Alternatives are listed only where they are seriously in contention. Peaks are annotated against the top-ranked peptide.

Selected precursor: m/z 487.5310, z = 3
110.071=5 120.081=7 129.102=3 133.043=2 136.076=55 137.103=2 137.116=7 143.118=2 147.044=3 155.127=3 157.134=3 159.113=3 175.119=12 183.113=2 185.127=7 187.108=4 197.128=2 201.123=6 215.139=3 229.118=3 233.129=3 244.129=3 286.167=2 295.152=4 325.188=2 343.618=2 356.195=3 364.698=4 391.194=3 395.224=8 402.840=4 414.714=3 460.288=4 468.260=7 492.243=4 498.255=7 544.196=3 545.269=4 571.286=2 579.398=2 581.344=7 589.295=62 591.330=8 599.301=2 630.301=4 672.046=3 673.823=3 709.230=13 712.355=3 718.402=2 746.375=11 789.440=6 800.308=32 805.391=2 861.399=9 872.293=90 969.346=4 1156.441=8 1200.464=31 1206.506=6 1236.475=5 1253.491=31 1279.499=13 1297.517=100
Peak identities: 175.119 [y1], 391.194 [y3], 492.243 [y4], 589.295 [y5], 295.152 [y5++], 544.196 [y9++], 1200.464 [y10], 1297.517 [y11], 872.293 [b7], 969.346 [b8], 571.286 [y5-H2O], 1279.499 [y11-H2O], 356.195 [b3-H2O], 233.129 [a2], 325.188 [int(PLN)], 709.230 [int(PLNC(cam)AD(ca))], 133.043 [Imm-C(cam)], 136.076 [Imm-Y]
Proposed sequence: YPLNC(cam)ADPTSER with a calcium ion in place of two protons (+37.947 Da); the site is not settled - 0.90
Protein match: Tyrosine-protein phosphatase non-receptor type 11 (PTPN11, Q06124)
Residues: 100-111
Species: Homo sapiens

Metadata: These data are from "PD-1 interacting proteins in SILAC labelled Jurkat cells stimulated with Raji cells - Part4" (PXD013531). Sampled organism(s): Homo sapiens. Proteolytic enzyme: trypsin. Note that the instrument was Orbitrap Fusion Lumos. Fragments with a clear isotope pattern were recalculated as singly charged ions.